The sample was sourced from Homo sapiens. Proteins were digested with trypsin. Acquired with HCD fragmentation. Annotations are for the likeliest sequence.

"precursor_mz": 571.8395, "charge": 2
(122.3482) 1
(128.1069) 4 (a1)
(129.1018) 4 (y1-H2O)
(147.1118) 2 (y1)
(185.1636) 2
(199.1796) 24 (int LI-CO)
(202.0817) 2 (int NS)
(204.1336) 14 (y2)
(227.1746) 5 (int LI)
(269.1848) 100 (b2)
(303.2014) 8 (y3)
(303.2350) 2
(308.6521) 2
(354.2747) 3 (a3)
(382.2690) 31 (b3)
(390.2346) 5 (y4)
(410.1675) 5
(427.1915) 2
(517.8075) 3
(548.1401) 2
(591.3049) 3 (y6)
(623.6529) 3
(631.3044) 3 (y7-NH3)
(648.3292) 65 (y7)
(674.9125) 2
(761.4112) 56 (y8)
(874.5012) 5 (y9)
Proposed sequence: (ac)-ILIIGNSSVGK
Confidence: 35%
Not ruled out: (ac)-LLIIGNSSVGK (30%); (ac)-LLLIGNSSVGK (30%)
The I/L forms fit the peaks equally well.